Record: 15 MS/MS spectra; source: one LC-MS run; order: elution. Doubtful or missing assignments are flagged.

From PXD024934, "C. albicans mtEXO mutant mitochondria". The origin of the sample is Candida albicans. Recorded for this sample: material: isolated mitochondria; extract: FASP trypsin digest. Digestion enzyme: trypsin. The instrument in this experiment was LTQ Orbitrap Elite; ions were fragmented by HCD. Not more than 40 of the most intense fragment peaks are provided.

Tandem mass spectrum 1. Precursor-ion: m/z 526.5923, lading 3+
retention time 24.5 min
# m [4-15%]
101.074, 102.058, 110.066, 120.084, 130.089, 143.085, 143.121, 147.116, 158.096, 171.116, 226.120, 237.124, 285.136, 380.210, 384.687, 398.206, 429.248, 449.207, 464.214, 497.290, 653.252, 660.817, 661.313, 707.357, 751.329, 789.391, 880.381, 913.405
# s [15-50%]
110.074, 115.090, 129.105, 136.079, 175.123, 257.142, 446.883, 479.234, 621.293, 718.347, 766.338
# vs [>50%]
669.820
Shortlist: {"AAPPTKDEENTGGIR and a sodium ion in place of a proton (+21.982 Da), position not fixed by the fragments": "40%"}
Identified fragments: 175.123 is y1, 384.687 is y7++, 449.207 is y8++, 621.293 is y11++, 669.820 is y12++, 446.883 is y12+++, 718.347 is y13++, 479.234 is y13+++, 143.085 is b2, 158.096 is y1-NH3, 880.381 is y8-NH3, 660.817 is y12-H2O++, 661.313 is y12-NH3++

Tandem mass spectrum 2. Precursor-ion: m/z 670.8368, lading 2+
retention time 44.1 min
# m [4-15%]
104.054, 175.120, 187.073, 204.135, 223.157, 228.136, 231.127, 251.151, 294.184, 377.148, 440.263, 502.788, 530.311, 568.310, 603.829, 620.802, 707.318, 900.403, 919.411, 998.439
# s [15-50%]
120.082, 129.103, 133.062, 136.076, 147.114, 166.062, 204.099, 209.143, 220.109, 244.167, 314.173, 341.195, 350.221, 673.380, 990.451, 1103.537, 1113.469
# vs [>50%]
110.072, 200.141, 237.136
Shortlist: {"VHLAC(cam)FGDVHGK isolated at M+1": "99%"}
Mods: carbamidomethylation on C5
Theoretical neutral mass: 1338.6503 Da
Taxon: Candida albicans
Identified fragments: 147.114 is y1, 204.135 is y2, 341.195 is y3, 440.263 is y4, 919.411 is y8, 990.451 is y9, 1103.537 is y10, 620.802 is y11++, 237.136 is b2, 350.221 is b3, 900.403 is b8, 129.103 is y1-H2O, 209.143 is a2, 223.157 is internal HL-CO, 251.151 is internal HL, 110.072 is immonium H, 120.082 is immonium F

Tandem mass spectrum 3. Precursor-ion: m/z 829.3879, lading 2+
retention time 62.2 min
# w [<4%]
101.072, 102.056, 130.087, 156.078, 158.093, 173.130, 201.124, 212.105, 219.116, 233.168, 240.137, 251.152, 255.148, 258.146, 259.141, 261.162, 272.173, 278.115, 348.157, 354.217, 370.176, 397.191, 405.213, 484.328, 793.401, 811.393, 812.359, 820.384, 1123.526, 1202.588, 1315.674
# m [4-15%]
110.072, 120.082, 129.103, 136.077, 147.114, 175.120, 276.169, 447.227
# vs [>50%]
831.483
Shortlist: {"RGFGFIDNSEEEEK isolated at M+1": "60%"}
Identified fragments: 147.114 is y1, 793.401 is b7, 1123.526 is b10, 129.103 is y1-H2O, 130.087 is y1-NH3, 258.146 is y2-H2O, 102.056 is immonium E, 120.082 is immonium F

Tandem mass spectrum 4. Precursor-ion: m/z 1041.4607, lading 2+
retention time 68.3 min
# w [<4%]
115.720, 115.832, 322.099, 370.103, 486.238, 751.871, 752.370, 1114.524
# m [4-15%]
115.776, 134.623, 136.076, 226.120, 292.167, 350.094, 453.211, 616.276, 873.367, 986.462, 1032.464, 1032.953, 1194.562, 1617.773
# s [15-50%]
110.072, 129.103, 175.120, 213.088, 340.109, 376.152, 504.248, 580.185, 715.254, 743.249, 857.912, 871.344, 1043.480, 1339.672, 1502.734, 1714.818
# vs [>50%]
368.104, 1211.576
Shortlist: {"C(pyrocam)SHPDYKPQLQEYYDR": "70%"}
Identified fragments: 175.120 is y1, 453.211 is y3, 616.276 is y4, 986.462 is y7, 1114.524 is y8, 1211.576 is y9, 1339.672 is y10, 1502.734 is y11, 751.871 is y11++, 1617.773 is y12, 1714.818 is y13, 857.912 is y13++, 368.104 is b3, 580.185 is b5, 743.249 is b6, 871.344 is b7, 350.094 is b3-H2O, 340.109 is a3, 715.254 is a6, 1032.464 is precursor-H2O++, 1032.953 is precursor-NH3++, 213.088 is internal PD, 226.120 is internal PQ, 292.167 is internal YK, 376.152 is internal PDY, 504.248 is internal PDYK, 110.072 is immonium H, 136.076 is immonium Y, 752.370 is y11++ 13C

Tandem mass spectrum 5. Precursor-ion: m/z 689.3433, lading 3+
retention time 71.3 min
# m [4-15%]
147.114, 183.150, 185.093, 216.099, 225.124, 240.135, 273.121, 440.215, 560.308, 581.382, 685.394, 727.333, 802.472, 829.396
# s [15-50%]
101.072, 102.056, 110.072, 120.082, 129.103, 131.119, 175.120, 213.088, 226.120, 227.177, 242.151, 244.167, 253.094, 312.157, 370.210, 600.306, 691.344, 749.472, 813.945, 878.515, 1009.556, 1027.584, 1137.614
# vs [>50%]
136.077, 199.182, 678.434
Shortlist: {"ILMELIDTNN(deam)GDIEEAFK": "25%", "EISEVKSEETMMETVVPK": "10%", "ILMELIDTN(deam)NGDIEEAFK": "10%"}
Identified fragments under the best match: 147.114 is y1, 312.157 is y5++, 227.177 is b2, 129.103 is y1-H2O, 199.182 is a2, 102.056 is immonium E, 120.082 is immonium F

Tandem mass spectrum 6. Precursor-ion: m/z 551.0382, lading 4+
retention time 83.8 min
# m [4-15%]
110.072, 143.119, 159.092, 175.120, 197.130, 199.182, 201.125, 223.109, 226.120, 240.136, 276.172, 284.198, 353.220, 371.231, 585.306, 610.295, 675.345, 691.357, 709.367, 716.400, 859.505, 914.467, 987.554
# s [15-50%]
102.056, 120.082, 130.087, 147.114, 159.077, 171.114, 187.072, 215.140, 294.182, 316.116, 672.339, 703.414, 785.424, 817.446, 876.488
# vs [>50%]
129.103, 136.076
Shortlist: {"EKIPTSYDDFKPQIEYVK isolated at M+1": "60%"}
Identified fragments: 147.114 is y1, 876.488 is y7, 691.357 is y11++, 371.231 is b3, 129.103 is y1-H2O, 130.087 is y1-NH3, 987.554 is y8-NH3, 240.136 is b2-H2O, 353.220 is b3-H2O, 102.056 is a1, 120.082 is immonium F, 136.076 is immonium Y

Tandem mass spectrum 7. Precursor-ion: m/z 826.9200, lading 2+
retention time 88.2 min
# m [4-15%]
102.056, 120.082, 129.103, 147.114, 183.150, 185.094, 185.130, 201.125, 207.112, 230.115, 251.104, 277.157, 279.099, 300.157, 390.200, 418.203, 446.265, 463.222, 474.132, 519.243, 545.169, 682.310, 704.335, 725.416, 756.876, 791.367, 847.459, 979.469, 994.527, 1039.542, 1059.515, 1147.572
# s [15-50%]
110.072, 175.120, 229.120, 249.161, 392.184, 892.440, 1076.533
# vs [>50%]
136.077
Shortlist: {"LDYLAPSPIYENEK isolated at M+1": "99%"}
Mods: none
Theoretical neutral mass: 1650.8141 Da
Taxon: Candida albicans
Identified fragments: 147.114 is y1, 390.200 is y3, 519.243 is y4, 682.310 is y5, 892.440 is y7, 1076.533 is y9, 1147.572 is y10, 229.120 is b2, 392.184 is b3, 129.103 is y1-H2O, 1059.515 is y9-NH3, 201.125 is a2, 185.094 is internal PS, 185.130 is internal LA, 249.161 is internal YL-CO, 251.104 is internal DY-CO, 277.157 is internal YL, 279.099 is internal DY, 463.222 is internal DYLA, 102.056 is immonium E, 136.077 is immonium Y

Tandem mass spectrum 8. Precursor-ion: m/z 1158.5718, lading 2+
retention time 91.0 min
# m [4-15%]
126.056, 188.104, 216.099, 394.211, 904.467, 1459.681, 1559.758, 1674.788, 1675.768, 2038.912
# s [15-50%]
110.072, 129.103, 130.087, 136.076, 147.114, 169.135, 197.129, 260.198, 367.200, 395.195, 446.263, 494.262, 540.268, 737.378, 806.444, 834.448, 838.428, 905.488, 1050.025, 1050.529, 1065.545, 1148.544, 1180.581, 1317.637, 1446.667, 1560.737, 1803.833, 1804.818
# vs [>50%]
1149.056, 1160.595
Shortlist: {"QSPVVEDIEHDNLTYQGEIK isolated at M+2": "99%"}
Mods: none
Theoretical neutral mass: 2313.1125 Da
Taxon: Candida albicans
Identified fragments: 147.114 is y1, 260.198 is y2, 446.263 is y4, 737.378 is y6, 838.428 is y7, 1065.545 is y9, 1180.581 is y10, 1317.637 is y11, 1446.667 is y12, 1559.758 is y13, 1674.788 is y14, 1803.833 is y15, 1050.025 is y18++, 216.099 is b2, 129.103 is y1-H2O, 130.087 is y1-NH3, 394.211 is b4-H2O, 395.195 is b4-NH3, 494.262 is b5-NH3, 1459.681 is b13-NH3, 1560.737 is b14-NH3, 188.104 is a2, 1148.544 is precursor-H2O++, 1149.056 is precursor-NH3++, 169.135 is internal PV-CO, 197.129 is internal PV, 540.268 is internal PVVED, 110.072 is immonium H, 136.076 is immonium Y, 1050.529 is y18++ 13C

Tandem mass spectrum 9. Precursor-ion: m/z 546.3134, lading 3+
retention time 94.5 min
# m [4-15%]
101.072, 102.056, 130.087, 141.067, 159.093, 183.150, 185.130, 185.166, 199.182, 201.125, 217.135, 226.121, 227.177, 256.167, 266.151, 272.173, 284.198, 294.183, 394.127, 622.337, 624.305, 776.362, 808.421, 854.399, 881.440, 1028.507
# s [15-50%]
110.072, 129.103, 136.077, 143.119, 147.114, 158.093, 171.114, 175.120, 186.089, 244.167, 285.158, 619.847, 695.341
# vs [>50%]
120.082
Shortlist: {"NAVLPPAPEDFKLPK isolated at M+1": "80%"}
Identified fragments: 147.114 is y1, 244.167 is y2, 619.847 is y11++, 186.089 is b2, 285.158 is b3, 129.103 is y1-H2O, 130.087 is y1-NH3, 158.093 is a2, 266.151 is internal PPA, 284.198 is internal AVL, 102.056 is immonium E, 120.082 is immonium F

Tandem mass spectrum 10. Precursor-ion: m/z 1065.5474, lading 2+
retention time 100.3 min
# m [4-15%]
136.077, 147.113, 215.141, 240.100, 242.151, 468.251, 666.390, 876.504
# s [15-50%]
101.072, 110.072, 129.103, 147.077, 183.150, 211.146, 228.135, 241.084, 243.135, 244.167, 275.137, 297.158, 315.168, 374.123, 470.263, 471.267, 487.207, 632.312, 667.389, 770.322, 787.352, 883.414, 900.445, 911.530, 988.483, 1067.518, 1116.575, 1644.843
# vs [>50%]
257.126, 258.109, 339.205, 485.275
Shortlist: {"LNSVDEEILKPSTSMPIQQ isolated at M+1": "99%"}
Mods: none
Theoretical neutral mass: 2128.0722 Da
Taxon: Candida albicans
Identified fragments: 147.077 is y1, 275.137 is y2, 485.275 is y4, 988.483 is y9, 1116.575 is y10, 228.135 is b2, 315.168 is b3, 787.352 is b7, 900.445 is b8, 257.126 is y2-H2O, 258.109 is y2-NH3, 468.251 is y4-NH3, 297.158 is b3-H2O, 770.322 is b7-NH3, 883.414 is b8-NH3, 339.205 is internal PIQ, 374.123 is internal DEE, 487.207 is internal DEEI, 101.072 is immonium Q

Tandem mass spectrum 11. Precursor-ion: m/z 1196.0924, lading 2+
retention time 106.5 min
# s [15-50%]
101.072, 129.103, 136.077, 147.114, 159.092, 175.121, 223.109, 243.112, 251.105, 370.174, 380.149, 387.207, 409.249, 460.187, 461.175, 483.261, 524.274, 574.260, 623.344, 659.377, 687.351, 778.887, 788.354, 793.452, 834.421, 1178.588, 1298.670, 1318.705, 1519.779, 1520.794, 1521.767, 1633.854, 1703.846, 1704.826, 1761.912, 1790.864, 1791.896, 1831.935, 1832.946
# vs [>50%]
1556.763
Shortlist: {"TAQSLWFPNENTENVQAEAIK isolated at M+1": "60%"}
Identified fragments: 147.114 is y1, 659.377 is y6, 1556.763 is y14, 778.887 is y14++, 1703.846 is y15, 687.351 is b6, 834.421 is b7, 129.103 is y1-H2O, 370.174 is b4-H2O, 483.261 is b5-H2O, 387.207 is internal SLW, 101.072 is immonium Q, 159.092 is immonium W

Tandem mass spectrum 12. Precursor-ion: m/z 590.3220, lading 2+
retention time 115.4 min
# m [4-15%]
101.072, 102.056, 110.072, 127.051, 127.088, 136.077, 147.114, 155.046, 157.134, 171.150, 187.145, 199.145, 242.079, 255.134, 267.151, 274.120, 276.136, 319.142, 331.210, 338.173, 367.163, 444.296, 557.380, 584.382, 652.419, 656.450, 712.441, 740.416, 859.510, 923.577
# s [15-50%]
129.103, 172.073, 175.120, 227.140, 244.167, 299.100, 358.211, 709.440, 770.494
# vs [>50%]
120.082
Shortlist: {"GNFFQLINPK isolated at M+2": "90%"}
Mods: none
Theoretical neutral mass: 1176.6291 Da
Taxon: Candida albicans
Identified fragments: 147.114 is y1, 244.167 is y2, 358.211 is y3, 584.382 is y5, 712.441 is y6, 859.510 is y7, 172.073 is b2, 319.142 is b3, 129.103 is y1-H2O, 227.140 is y2-NH3, 155.046 is b2-NH3, 276.136 is internal FQ, 101.072 is immonium Q, 120.082 is immonium F

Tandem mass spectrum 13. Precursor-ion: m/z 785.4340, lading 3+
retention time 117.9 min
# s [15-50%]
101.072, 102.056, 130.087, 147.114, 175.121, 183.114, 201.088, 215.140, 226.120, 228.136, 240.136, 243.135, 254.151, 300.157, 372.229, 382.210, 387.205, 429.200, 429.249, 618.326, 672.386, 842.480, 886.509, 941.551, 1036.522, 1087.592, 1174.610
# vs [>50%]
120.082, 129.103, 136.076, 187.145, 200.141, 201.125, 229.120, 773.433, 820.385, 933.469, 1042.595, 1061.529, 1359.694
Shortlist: {"DKPLLLTEENISNLTQQQLR isolated at M+1": "90%"}
Mods: none
Theoretical neutral mass: 2352.2649 Da
Taxon: Candida albicans
Identified fragments: 175.121 is y1, 672.386 is y5, 773.433 is y6, 886.509 is y7, 1087.592 is y9, 226.120 is b2-H2O, 101.072 is immonium Q, 102.056 is immonium E

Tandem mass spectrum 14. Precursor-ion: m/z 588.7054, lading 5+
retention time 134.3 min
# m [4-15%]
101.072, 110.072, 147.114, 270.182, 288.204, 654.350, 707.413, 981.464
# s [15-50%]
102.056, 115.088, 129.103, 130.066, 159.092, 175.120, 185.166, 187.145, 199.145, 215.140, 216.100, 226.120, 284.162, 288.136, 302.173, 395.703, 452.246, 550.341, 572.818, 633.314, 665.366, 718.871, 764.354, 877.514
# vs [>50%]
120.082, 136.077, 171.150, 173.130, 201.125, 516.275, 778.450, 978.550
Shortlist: {"NRPTSPHLQIYEPQLTWIMSSFHR isolated at M+1": "90%"}
Mods: none
Theoretical neutral mass: 2937.4708 Da
Taxon: Candida albicans
Identified fragments: 175.120 is y1, 633.314 is y5, 764.354 is y6, 395.703 is b7++, 452.246 is b8++, 516.275 is b9++, 572.818 is b10++, 654.350 is b11++, 718.871 is b12++, 187.145 is internal LT-CO, 215.140 is internal LT, 226.120 is internal PQ, 288.136 is internal TW, 101.072 is immonium Q, 102.056 is immonium E, 110.072 is immonium H, 120.082 is immonium F, 136.077 is immonium Y, 159.092 is immonium W

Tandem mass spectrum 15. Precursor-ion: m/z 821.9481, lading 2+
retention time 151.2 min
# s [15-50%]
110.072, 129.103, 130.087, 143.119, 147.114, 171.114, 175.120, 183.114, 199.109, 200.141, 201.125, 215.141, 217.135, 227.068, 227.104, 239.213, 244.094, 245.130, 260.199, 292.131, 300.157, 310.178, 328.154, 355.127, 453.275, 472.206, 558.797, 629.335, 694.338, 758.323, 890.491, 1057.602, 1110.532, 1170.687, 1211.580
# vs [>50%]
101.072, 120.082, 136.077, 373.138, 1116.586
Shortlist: {"EDQVITTLIGYVYK isolated at M+1": "90%"}
Mods: none
Theoretical neutral mass: 1640.8661 Da
Taxon: Candida albicans
Identified fragments: 147.114 is y1, 310.178 is y2, 629.335 is y5, 1057.602 is y9, 1170.687 is y10, 373.138 is b3, 472.206 is b4, 129.103 is y1-H2O, 130.087 is y1-NH3, 227.068 is b2-H2O, 355.127 is b3-H2O, 101.072 is immonium Q, 136.077 is immonium Y